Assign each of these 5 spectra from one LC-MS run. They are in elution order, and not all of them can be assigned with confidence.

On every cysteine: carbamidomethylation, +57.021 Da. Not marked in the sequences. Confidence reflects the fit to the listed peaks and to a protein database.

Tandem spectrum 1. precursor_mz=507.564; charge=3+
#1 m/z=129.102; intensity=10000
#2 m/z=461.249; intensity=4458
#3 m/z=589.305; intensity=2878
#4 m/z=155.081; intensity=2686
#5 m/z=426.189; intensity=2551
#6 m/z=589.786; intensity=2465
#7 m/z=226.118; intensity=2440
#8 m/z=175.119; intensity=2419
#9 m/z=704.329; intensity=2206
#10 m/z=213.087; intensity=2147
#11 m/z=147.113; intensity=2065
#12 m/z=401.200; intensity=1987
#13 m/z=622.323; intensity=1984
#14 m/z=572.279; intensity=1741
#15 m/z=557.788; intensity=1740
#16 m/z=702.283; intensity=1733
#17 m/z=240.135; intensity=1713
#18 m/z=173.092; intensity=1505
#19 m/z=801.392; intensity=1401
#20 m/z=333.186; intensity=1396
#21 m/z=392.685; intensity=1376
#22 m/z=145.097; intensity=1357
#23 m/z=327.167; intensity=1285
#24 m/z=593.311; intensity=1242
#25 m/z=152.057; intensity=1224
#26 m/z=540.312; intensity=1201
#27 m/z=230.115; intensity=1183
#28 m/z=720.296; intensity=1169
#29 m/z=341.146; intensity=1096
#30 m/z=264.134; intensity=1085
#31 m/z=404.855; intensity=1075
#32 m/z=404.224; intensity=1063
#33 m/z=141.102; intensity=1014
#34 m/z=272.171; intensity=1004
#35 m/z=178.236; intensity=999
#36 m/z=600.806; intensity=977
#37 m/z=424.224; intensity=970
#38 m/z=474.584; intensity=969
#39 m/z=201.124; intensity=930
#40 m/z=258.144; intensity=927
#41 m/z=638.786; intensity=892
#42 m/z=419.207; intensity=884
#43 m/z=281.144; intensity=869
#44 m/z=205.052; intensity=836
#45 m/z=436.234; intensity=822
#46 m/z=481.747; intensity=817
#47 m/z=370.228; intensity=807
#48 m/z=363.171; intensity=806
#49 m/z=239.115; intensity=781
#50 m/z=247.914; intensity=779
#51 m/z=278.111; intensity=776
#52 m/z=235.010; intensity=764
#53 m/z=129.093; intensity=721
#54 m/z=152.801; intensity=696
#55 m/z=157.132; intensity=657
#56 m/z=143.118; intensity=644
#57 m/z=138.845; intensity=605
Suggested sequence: KES[Phospho]PPTPDQGAASR (0.98)
Mods: phosphorylation on S3
Protein match: Serine/threonine-protein kinase PAK 5 (Pak5, Q8C015)
Species: Mus musculus
Assignments:
#1 m/z=129.102; intensity=10000; label=unassigned
#2 m/z=461.249; intensity=4458; label=y(5)
#3 m/z=589.305; intensity=2878; label=y(6)
#4 m/z=155.081; intensity=2686; label=unassigned
#5 m/z=426.189; intensity=2551; label=unassigned
#6 m/z=589.786; intensity=2465; label=unassigned
#7 m/z=226.118; intensity=2440; label=unassigned
#8 m/z=175.119; intensity=2419; label=y(1)
#9 m/z=704.329; intensity=2206; label=y(7)
#10 m/z=213.087; intensity=2147; label=unassigned
#11 m/z=147.113; intensity=2065; label=unassigned
#12 m/z=401.200; intensity=1987; label=y(8)²⁺
#13 m/z=622.323; intensity=1984; label=b(6)-H3PO4
#14 m/z=572.279; intensity=1741; label=y(6)-NH3
#15 m/z=557.788; intensity=1740; label=unassigned
#16 m/z=702.283; intensity=1733; label=b(6)-H2O
#17 m/z=240.135; intensity=1713; label=b(2)-H2O
#18 m/z=173.092; intensity=1505; label=unassigned
#19 m/z=801.392; intensity=1401; label=y(8)
#20 m/z=333.186; intensity=1396; label=y(3)
#21 m/z=392.685; intensity=1376; label=y(8)-NH3²⁺
#22 m/z=145.097; intensity=1357; label=unassigned
#23 m/z=327.167; intensity=1285; label=b(3)-H3PO4
#24 m/z=593.311; intensity=1242; label=unassigned
#25 m/z=152.057; intensity=1224; label=unassigned
#26 m/z=540.312; intensity=1201; label=unassigned
#27 m/z=230.115; intensity=1183; label=int(AAS)
#28 m/z=720.296; intensity=1169; label=b(6)
#29 m/z=341.146; intensity=1096; label=int(PDQ)
#30 m/z=264.134; intensity=1085; label=unassigned
#31 m/z=404.855; intensity=1075; label=unassigned
#32 m/z=404.224; intensity=1063; label=y(4)
#33 m/z=141.102; intensity=1014; label=unassigned
#34 m/z=272.171; intensity=1004; label=unassigned
#35 m/z=178.236; intensity=999; label=unassigned
#36 m/z=600.806; intensity=977; label=unassigned
#37 m/z=424.224; intensity=970; label=b(4)-H3PO4
#38 m/z=474.584; intensity=969; label=unassigned
#39 m/z=201.124; intensity=930; label=unassigned
#40 m/z=258.144; intensity=927; label=b(2)
#41 m/z=638.786; intensity=892; label=unassigned
#42 m/z=419.207; intensity=884; label=unassigned
#43 m/z=281.144; intensity=869; label=unassigned
#44 m/z=205.052; intensity=836; label=unassigned
#45 m/z=436.234; intensity=822; label=unassigned
#46 m/z=481.747; intensity=817; label=unassigned
#47 m/z=370.228; intensity=807; label=unassigned
#48 m/z=363.171; intensity=806; label=unassigned
#49 m/z=239.115; intensity=781; label=unassigned
#50 m/z=247.914; intensity=779; label=unassigned
#51 m/z=278.111; intensity=776; label=unassigned
#52 m/z=235.010; intensity=764; label=unassigned
#53 m/z=129.093; intensity=721; label=unassigned
#54 m/z=152.801; intensity=696; label=unassigned
#55 m/z=157.132; intensity=657; label=unassigned
#56 m/z=143.118; intensity=644; label=unassigned
#57 m/z=138.845; intensity=605; label=unassigned

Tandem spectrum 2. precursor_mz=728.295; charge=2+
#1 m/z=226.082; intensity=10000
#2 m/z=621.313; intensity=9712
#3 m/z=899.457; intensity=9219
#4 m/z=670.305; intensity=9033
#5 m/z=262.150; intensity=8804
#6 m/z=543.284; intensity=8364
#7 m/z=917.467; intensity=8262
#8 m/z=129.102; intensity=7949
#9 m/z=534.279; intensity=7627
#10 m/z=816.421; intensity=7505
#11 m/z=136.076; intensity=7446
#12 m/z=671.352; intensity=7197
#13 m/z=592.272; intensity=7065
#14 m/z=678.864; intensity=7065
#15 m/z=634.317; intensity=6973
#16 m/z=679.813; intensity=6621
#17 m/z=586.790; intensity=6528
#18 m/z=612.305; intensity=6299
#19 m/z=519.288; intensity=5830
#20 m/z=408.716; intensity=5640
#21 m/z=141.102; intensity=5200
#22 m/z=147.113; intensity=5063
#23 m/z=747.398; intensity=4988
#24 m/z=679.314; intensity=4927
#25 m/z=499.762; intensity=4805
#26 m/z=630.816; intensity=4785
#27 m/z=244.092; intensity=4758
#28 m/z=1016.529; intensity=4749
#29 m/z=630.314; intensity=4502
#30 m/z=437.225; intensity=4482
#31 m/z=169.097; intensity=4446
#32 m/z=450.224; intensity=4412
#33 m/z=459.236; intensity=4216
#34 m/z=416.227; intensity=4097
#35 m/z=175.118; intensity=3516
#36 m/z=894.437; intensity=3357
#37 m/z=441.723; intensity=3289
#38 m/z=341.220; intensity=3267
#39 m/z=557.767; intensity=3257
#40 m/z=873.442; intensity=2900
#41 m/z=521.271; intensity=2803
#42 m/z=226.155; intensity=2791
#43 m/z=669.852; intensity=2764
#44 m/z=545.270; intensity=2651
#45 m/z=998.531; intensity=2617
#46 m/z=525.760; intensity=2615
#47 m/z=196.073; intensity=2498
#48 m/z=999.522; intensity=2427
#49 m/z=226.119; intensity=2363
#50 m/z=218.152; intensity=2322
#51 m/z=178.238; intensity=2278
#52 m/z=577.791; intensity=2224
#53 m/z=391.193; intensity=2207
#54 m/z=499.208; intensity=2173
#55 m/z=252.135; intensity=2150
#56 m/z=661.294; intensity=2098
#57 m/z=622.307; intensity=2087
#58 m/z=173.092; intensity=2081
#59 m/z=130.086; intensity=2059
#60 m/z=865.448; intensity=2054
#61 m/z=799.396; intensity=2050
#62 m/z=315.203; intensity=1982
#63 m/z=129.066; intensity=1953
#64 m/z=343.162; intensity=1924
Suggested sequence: SSS[Phospho]VTS[Phospho]IDKESR (0.90)
Mods: phosphorylation on S3 and phosphorylation on S6
Protein match: Syntaxin-binding protein 5 (Stxbp5, Q8K400)
Species: Mus musculus
Assignments:
#1 m/z=226.082; intensity=10000; label=unassigned
#2 m/z=621.313; intensity=9712; label=unassigned
#3 m/z=899.457; intensity=9219; label=unassigned
#4 m/z=670.305; intensity=9033; label=unassigned
#5 m/z=262.150; intensity=8804; label=y(2)
#6 m/z=543.284; intensity=8364; label=unassigned
#7 m/z=917.467; intensity=8262; label=y(8)-H3PO4
#8 m/z=129.102; intensity=7949; label=unassigned
#9 m/z=534.279; intensity=7627; label=unassigned
#10 m/z=816.421; intensity=7505; label=y(7)-H3PO4
#11 m/z=136.076; intensity=7446; label=unassigned
#12 m/z=671.352; intensity=7197; label=unassigned
#13 m/z=592.272; intensity=7065; label=y(10)-H3PO4²⁺
#14 m/z=678.864; intensity=7065; label=unassigned
#15 m/z=634.317; intensity=6973; label=y(5)
#16 m/z=679.813; intensity=6621; label=unassigned
#17 m/z=586.790; intensity=6528; label=unassigned
#18 m/z=612.305; intensity=6299; label=unassigned
#19 m/z=519.288; intensity=5830; label=y(4)
#20 m/z=408.716; intensity=5640; label=y(7)-H3PO4²⁺
#21 m/z=141.102; intensity=5200; label=unassigned
#22 m/z=147.113; intensity=5063; label=unassigned
#23 m/z=747.398; intensity=4988; label=y(6)
#24 m/z=679.314; intensity=4927; label=unassigned
#25 m/z=499.762; intensity=4805; label=unassigned
#26 m/z=630.816; intensity=4785; label=unassigned
#27 m/z=244.092; intensity=4758; label=b(3)-H3PO4
#28 m/z=1016.529; intensity=4749; label=y(9)-H3PO4
#29 m/z=630.314; intensity=4502; label=unassigned
#30 m/z=437.225; intensity=4482; label=unassigned
#31 m/z=169.097; intensity=4446; label=unassigned
#32 m/z=450.224; intensity=4412; label=unassigned
#33 m/z=459.236; intensity=4216; label=y(8)-H3PO4²⁺
#34 m/z=416.227; intensity=4097; label=unassigned
#35 m/z=175.118; intensity=3516; label=y(1)
#36 m/z=894.437; intensity=3357; label=unassigned
#37 m/z=441.723; intensity=3289; label=unassigned
#38 m/z=341.220; intensity=3267; label=unassigned
#39 m/z=557.767; intensity=3257; label=unassigned
#40 m/z=873.442; intensity=2900; label=unassigned
#41 m/z=521.271; intensity=2803; label=unassigned
#42 m/z=226.155; intensity=2791; label=unassigned
#43 m/z=669.852; intensity=2764; label=unassigned
#44 m/z=545.270; intensity=2651; label=unassigned
#45 m/z=998.531; intensity=2617; label=unassigned
#46 m/z=525.760; intensity=2615; label=unassigned
#47 m/z=196.073; intensity=2498; label=unassigned
#48 m/z=999.522; intensity=2427; label=unassigned
#49 m/z=226.119; intensity=2363; label=unassigned
#50 m/z=218.152; intensity=2322; label=unassigned
#51 m/z=178.238; intensity=2278; label=unassigned
#52 m/z=577.791; intensity=2224; label=unassigned
#53 m/z=391.193; intensity=2207; label=y(3)
#54 m/z=499.208; intensity=2173; label=unassigned
#55 m/z=252.135; intensity=2150; label=unassigned
#56 m/z=661.294; intensity=2098; label=unassigned
#57 m/z=622.307; intensity=2087; label=unassigned
#58 m/z=173.092; intensity=2081; label=unassigned
#59 m/z=130.086; intensity=2059; label=unassigned
#60 m/z=865.448; intensity=2054; label=unassigned
#61 m/z=799.396; intensity=2050; label=unassigned
#62 m/z=315.203; intensity=1982; label=unassigned
#63 m/z=129.066; intensity=1953; label=unassigned
#64 m/z=343.162; intensity=1924; label=b(4)-H3PO4

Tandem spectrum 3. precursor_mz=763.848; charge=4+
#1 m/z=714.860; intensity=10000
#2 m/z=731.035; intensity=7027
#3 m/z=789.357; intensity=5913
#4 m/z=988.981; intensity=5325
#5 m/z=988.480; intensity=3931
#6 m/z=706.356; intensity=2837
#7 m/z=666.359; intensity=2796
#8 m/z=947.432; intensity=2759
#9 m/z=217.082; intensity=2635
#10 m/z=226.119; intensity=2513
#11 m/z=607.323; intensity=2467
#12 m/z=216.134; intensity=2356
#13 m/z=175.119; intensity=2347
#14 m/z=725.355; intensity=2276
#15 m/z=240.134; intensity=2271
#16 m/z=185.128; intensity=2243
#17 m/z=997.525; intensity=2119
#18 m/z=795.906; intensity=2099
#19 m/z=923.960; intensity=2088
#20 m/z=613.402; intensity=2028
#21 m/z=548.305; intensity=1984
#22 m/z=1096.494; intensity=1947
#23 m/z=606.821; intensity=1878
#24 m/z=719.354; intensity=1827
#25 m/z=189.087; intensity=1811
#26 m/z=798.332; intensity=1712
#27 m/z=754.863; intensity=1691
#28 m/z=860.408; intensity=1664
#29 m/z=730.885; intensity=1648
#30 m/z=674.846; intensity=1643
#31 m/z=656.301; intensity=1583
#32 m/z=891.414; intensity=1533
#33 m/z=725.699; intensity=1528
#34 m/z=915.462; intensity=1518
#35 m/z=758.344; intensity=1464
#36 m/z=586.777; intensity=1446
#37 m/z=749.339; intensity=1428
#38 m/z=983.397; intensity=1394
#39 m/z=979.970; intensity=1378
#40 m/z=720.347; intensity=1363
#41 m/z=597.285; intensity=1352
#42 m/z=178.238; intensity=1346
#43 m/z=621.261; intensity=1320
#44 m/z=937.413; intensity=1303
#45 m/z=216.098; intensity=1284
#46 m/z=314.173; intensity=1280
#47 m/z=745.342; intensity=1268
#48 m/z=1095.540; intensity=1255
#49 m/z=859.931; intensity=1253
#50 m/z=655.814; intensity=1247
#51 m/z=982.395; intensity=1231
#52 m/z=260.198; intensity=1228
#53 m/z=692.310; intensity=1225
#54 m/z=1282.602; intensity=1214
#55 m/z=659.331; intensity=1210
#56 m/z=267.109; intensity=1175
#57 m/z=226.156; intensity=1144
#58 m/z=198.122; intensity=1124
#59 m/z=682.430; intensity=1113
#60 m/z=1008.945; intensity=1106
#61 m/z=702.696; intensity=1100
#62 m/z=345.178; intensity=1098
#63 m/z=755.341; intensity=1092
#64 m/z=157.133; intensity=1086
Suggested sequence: KQS[Phospho]EPNSMDKNAGQVVSPQSAPACAENK (0.35) or KQSEPNSMDKNAGQVVS[Phospho]PQSAPACAENK (0.25) or KQSEPNS[Phospho]MDKNAGQVVSPQSAPACAENK (0.25)
Too few site-determining ions to place the modification firmly.
Protein match: Sodium-driven chloride bicarbonate exchanger (Slc4a10, Q5DTL9)
Species: Mus musculus
Assignments (first sequence):
#1 m/z=714.860; intensity=10000; label=unassigned
#2 m/z=731.035; intensity=7027; label=unassigned
#3 m/z=789.357; intensity=5913; label=y(7)
#4 m/z=988.981; intensity=5325; label=unassigned
#5 m/z=988.480; intensity=3931; label=unassigned
#6 m/z=706.356; intensity=2837; label=unassigned
#7 m/z=666.359; intensity=2796; label=unassigned
#8 m/z=947.432; intensity=2759; label=y(9)
#9 m/z=217.082; intensity=2635; label=unassigned
#10 m/z=226.119; intensity=2513; label=unassigned
#11 m/z=607.323; intensity=2467; label=unassigned
#12 m/z=216.134; intensity=2356; label=unassigned
#13 m/z=175.119; intensity=2347; label=unassigned
#14 m/z=725.355; intensity=2276; label=unassigned
#15 m/z=240.134; intensity=2271; label=b(2)-NH3
#16 m/z=185.128; intensity=2243; label=unassigned
#17 m/z=997.525; intensity=2119; label=unassigned
#18 m/z=795.906; intensity=2099; label=unassigned
#19 m/z=923.960; intensity=2088; label=unassigned
#20 m/z=613.402; intensity=2028; label=unassigned
#21 m/z=548.305; intensity=1984; label=unassigned
#22 m/z=1096.494; intensity=1947; label=unassigned
#23 m/z=606.821; intensity=1878; label=unassigned
#24 m/z=719.354; intensity=1827; label=unassigned
#25 m/z=189.087; intensity=1811; label=unassigned
#26 m/z=798.332; intensity=1712; label=b(14)²⁺
#27 m/z=754.863; intensity=1691; label=unassigned
#28 m/z=860.408; intensity=1664; label=y(8)
#29 m/z=730.885; intensity=1648; label=unassigned
#30 m/z=674.846; intensity=1643; label=unassigned
#31 m/z=656.301; intensity=1583; label=unassigned
#32 m/z=891.414; intensity=1533; label=unassigned
#33 m/z=725.699; intensity=1528; label=unassigned
#34 m/z=915.462; intensity=1518; label=unassigned
#35 m/z=758.344; intensity=1464; label=unassigned
#36 m/z=586.777; intensity=1446; label=y(11)²⁺
#37 m/z=749.339; intensity=1428; label=b(14)-H3PO4²⁺
#38 m/z=983.397; intensity=1394; label=unassigned
#39 m/z=979.970; intensity=1378; label=unassigned
#40 m/z=720.347; intensity=1363; label=y(14)-H2O²⁺
#41 m/z=597.285; intensity=1352; label=unassigned
#42 m/z=178.238; intensity=1346; label=unassigned
#43 m/z=621.261; intensity=1320; label=y(5)
#44 m/z=937.413; intensity=1303; label=unassigned
#45 m/z=216.098; intensity=1284; label=unassigned
#46 m/z=314.173; intensity=1280; label=unassigned
#47 m/z=745.342; intensity=1268; label=unassigned
#48 m/z=1095.540; intensity=1255; label=unassigned
#49 m/z=859.931; intensity=1253; label=unassigned
#50 m/z=655.814; intensity=1247; label=unassigned
#51 m/z=982.395; intensity=1231; label=unassigned
#52 m/z=260.198; intensity=1228; label=unassigned
#53 m/z=692.310; intensity=1225; label=y(6)
#54 m/z=1282.602; intensity=1214; label=unassigned
#55 m/z=659.331; intensity=1210; label=unassigned
#56 m/z=267.109; intensity=1175; label=unassigned
#57 m/z=226.156; intensity=1144; label=unassigned
#58 m/z=198.122; intensity=1124; label=unassigned
#59 m/z=682.430; intensity=1113; label=unassigned
#60 m/z=1008.945; intensity=1106; label=unassigned
#61 m/z=702.696; intensity=1100; label=unassigned
#62 m/z=345.178; intensity=1098; label=unassigned
#63 m/z=755.341; intensity=1092; label=b(21)³⁺
#64 m/z=157.133; intensity=1086; label=unassigned

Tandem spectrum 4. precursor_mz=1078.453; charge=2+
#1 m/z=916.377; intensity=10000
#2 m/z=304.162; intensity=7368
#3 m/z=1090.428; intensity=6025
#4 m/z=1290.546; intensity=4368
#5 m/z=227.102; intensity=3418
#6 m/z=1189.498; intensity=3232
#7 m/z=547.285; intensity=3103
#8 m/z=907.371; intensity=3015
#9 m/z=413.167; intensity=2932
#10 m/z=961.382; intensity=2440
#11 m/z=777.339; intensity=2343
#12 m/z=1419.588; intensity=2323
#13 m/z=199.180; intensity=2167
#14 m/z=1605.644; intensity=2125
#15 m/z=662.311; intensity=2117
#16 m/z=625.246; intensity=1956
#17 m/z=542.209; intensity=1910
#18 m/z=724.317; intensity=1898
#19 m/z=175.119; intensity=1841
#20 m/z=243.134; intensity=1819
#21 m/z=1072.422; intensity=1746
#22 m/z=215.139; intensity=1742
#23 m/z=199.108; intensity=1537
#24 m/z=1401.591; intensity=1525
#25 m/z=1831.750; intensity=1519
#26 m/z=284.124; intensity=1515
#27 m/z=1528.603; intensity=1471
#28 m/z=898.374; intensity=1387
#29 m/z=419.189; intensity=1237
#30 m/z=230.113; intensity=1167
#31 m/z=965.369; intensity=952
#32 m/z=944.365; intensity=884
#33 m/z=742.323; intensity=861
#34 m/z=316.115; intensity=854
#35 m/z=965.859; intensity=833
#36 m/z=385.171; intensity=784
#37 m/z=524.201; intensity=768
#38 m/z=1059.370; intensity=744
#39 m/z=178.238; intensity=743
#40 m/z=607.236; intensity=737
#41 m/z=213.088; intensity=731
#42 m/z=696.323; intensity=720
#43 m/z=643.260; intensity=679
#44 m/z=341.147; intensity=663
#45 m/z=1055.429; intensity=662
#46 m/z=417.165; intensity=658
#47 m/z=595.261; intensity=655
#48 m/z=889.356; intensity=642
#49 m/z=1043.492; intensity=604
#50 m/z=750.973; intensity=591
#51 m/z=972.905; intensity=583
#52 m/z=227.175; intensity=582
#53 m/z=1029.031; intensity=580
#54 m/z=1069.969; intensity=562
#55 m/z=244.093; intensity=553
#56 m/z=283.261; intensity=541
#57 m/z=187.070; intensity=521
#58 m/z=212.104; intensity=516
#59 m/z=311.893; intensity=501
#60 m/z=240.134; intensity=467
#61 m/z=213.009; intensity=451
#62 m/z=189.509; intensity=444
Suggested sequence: LLPEGEETVES[Phospho]DDDKDER (0.99)
Mods: phosphorylation on S11
Protein match: UPF0690 protein C1orf52 homolog (Q9CWU4)
Species: Mus musculus
Assignments:
#1 m/z=916.377; intensity=10000; label=y(16)-H3PO4²⁺
#2 m/z=304.162; intensity=7368; label=y(2)
#3 m/z=1090.428; intensity=6025; label=y(9)-H3PO4
#4 m/z=1290.546; intensity=4368; label=y(11)-H3PO4
#5 m/z=227.102; intensity=3418; label=int(PE)
#6 m/z=1189.498; intensity=3232; label=y(10)-H3PO4
#7 m/z=547.285; intensity=3103; label=y(4)
#8 m/z=907.371; intensity=3015; label=unassigned
#9 m/z=413.167; intensity=2932; label=int(PEGE)
#10 m/z=961.382; intensity=2440; label=y(8)-H3PO4
#11 m/z=777.339; intensity=2343; label=y(6)
#12 m/z=1419.588; intensity=2323; label=y(12)-H3PO4
#13 m/z=199.180; intensity=2167; label=a(2)
#14 m/z=1605.644; intensity=2125; label=y(14)-H3PO4
#15 m/z=662.311; intensity=2117; label=y(5)
#16 m/z=625.246; intensity=1956; label=unassigned
#17 m/z=542.209; intensity=1910; label=int(PEGEE)
#18 m/z=724.317; intensity=1898; label=unassigned
#19 m/z=175.119; intensity=1841; label=y(1)
#20 m/z=243.134; intensity=1819; label=unassigned
#21 m/z=1072.422; intensity=1746; label=unassigned
#22 m/z=215.139; intensity=1742; label=unassigned
#23 m/z=199.108; intensity=1537; label=int(PE-CO)
#24 m/z=1401.591; intensity=1525; label=unassigned
#25 m/z=1831.750; intensity=1519; label=y(16)-H3PO4
#26 m/z=284.124; intensity=1515; label=int(PEG)
#27 m/z=1528.603; intensity=1471; label=unassigned
#28 m/z=898.374; intensity=1387; label=unassigned
#29 m/z=419.189; intensity=1237; label=y(3)
#30 m/z=230.113; intensity=1167; label=unassigned
#31 m/z=965.369; intensity=952; label=y(16)²⁺
#32 m/z=944.365; intensity=884; label=unassigned
#33 m/z=742.323; intensity=861; label=unassigned
#34 m/z=316.115; intensity=854; label=int(EGE)
#35 m/z=965.859; intensity=833; label=unassigned
#36 m/z=385.171; intensity=784; label=unassigned
#37 m/z=524.201; intensity=768; label=unassigned
#38 m/z=1059.370; intensity=744; label=y(8)
#39 m/z=178.238; intensity=743; label=unassigned
#40 m/z=607.236; intensity=737; label=unassigned
#41 m/z=213.088; intensity=731; label=unassigned
#42 m/z=696.323; intensity=720; label=unassigned
#43 m/z=643.260; intensity=679; label=int(PEGEET)
#44 m/z=341.147; intensity=663; label=unassigned
#45 m/z=1055.429; intensity=662; label=unassigned
#46 m/z=417.165; intensity=658; label=int(GEET)
#47 m/z=595.261; intensity=655; label=unassigned
#48 m/z=889.356; intensity=642; label=unassigned
#49 m/z=1043.492; intensity=604; label=unassigned
#50 m/z=750.973; intensity=591; label=unassigned
#51 m/z=972.905; intensity=583; label=unassigned
#52 m/z=227.175; intensity=582; label=b(2)
#53 m/z=1029.031; intensity=580; label=unassigned
#54 m/z=1069.969; intensity=562; label=unassigned
#55 m/z=244.093; intensity=553; label=unassigned
#56 m/z=283.261; intensity=541; label=unassigned
#57 m/z=187.070; intensity=521; label=int(EG)
#58 m/z=212.104; intensity=516; label=unassigned
#59 m/z=311.893; intensity=501; label=unassigned
#60 m/z=240.134; intensity=467; label=unassigned
#61 m/z=213.009; intensity=451; label=unassigned
#62 m/z=189.509; intensity=444; label=unassigned

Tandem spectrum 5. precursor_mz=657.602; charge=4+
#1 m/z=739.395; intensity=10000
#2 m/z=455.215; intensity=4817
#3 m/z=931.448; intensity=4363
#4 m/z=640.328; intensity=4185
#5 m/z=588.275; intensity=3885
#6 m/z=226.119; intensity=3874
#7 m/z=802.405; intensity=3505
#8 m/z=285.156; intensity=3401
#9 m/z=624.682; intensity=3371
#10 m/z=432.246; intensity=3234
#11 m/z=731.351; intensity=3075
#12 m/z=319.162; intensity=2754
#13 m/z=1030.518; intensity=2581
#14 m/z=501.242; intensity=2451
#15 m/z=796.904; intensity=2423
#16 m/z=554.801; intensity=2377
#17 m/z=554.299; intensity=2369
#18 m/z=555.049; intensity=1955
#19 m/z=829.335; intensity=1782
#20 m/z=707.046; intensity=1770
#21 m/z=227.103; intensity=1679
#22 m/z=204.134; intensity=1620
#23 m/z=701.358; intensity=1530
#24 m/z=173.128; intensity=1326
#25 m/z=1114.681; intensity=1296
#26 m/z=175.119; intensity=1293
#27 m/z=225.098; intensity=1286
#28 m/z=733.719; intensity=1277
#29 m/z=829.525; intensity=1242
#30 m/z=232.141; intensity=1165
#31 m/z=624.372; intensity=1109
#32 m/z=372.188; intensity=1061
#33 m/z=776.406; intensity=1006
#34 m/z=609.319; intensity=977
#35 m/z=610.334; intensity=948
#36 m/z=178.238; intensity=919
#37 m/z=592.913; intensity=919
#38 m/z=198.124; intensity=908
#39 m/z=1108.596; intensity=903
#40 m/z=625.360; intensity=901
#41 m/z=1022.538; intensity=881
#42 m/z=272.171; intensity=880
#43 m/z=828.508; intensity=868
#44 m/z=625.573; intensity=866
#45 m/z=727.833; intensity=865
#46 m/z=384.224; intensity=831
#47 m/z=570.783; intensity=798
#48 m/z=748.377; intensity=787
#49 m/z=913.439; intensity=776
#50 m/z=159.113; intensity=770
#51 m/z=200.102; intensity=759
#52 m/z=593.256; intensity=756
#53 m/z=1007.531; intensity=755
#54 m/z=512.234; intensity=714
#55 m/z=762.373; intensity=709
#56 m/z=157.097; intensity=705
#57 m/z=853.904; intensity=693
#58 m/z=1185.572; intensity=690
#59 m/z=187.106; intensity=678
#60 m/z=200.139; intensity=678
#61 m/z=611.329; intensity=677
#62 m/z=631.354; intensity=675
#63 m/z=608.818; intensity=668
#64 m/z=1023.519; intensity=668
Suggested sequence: VSPQPPLSTKPSTAEPRPPAGEAQGK (0.90)
Mods: none
Protein match: Protein bassoon (Bsn, O88737)
Species: Mus musculus
Assignments:
#1 m/z=739.395; intensity=10000; label=y(22)³⁺
#2 m/z=455.215; intensity=4817; label=unassigned
#3 m/z=931.448; intensity=4363; label=unassigned
#4 m/z=640.328; intensity=4185; label=unassigned
#5 m/z=588.275; intensity=3885; label=unassigned
#6 m/z=226.119; intensity=3874; label=int(PAG)
#7 m/z=802.405; intensity=3505; label=unassigned
#8 m/z=285.156; intensity=3401; label=unassigned
#9 m/z=624.682; intensity=3371; label=unassigned
#10 m/z=432.246; intensity=3234; label=unassigned
#11 m/z=731.351; intensity=3075; label=unassigned
#12 m/z=319.162; intensity=2754; label=unassigned
#13 m/z=1030.518; intensity=2581; label=unassigned
#14 m/z=501.242; intensity=2451; label=unassigned
#15 m/z=796.904; intensity=2423; label=y(16)²⁺
#16 m/z=554.801; intensity=2377; label=y(11)²⁺ M+1
#17 m/z=554.299; intensity=2369; label=y(11)²⁺
#18 m/z=555.049; intensity=1955; label=unassigned
#19 m/z=829.335; intensity=1782; label=unassigned
#20 m/z=707.046; intensity=1770; label=y(21)³⁺
#21 m/z=227.103; intensity=1679; label=unassigned
#22 m/z=204.134; intensity=1620; label=y(2)
#23 m/z=701.358; intensity=1530; label=unassigned
#24 m/z=173.128; intensity=1326; label=unassigned
#25 m/z=1114.681; intensity=1296; label=unassigned
#26 m/z=175.119; intensity=1293; label=unassigned
#27 m/z=225.098; intensity=1286; label=unassigned
#28 m/z=733.719; intensity=1277; label=unassigned
#29 m/z=829.525; intensity=1242; label=unassigned
#30 m/z=232.141; intensity=1165; label=unassigned
#31 m/z=624.372; intensity=1109; label=int(PPLSTK)
#32 m/z=372.188; intensity=1061; label=unassigned
#33 m/z=776.406; intensity=1006; label=unassigned
#34 m/z=609.319; intensity=977; label=unassigned
#35 m/z=610.334; intensity=948; label=b(12)²⁺
#36 m/z=178.238; intensity=919; label=unassigned
#37 m/z=592.913; intensity=919; label=unassigned
#38 m/z=198.124; intensity=908; label=unassigned
#39 m/z=1108.596; intensity=903; label=y(22)²⁺
#40 m/z=625.360; intensity=901; label=unassigned
#41 m/z=1022.538; intensity=881; label=unassigned
#42 m/z=272.171; intensity=880; label=unassigned
#43 m/z=828.508; intensity=868; label=unassigned
#44 m/z=625.573; intensity=866; label=unassigned
#45 m/z=727.833; intensity=865; label=unassigned
#46 m/z=384.224; intensity=831; label=unassigned
#47 m/z=570.783; intensity=798; label=unassigned
#48 m/z=748.377; intensity=787; label=y(15)²⁺
#49 m/z=913.439; intensity=776; label=unassigned
#50 m/z=159.113; intensity=770; label=a(2)
#51 m/z=200.102; intensity=759; label=unassigned
#52 m/z=593.256; intensity=756; label=unassigned
#53 m/z=1007.531; intensity=755; label=unassigned
#54 m/z=512.234; intensity=714; label=unassigned
#55 m/z=762.373; intensity=709; label=unassigned
#56 m/z=157.097; intensity=705; label=unassigned
#57 m/z=853.904; intensity=693; label=unassigned
#58 m/z=1185.572; intensity=690; label=unassigned
#59 m/z=187.106; intensity=678; label=b(2)
#60 m/z=200.139; intensity=678; label=unassigned
#61 m/z=611.329; intensity=677; label=unassigned
#62 m/z=631.354; intensity=675; label=unassigned
#63 m/z=608.818; intensity=668; label=unassigned
#64 m/z=1023.519; intensity=668; label=unassigned

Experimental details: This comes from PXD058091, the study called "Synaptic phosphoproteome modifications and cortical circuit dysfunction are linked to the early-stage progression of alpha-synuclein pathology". The sample analysed here came from Mus musculus. Sample details: strain: C57; material: sensorimotor cortex homogenate; treatment: monomeric alpha-synuclein (control); time: 3 months post-injection; extract: phosphopeptide enrichment (PolyMAC). The proteins underwent trypsin digestion. The spectra come from Orbitrap Fusion Lumos, and fragmentation was by HCD.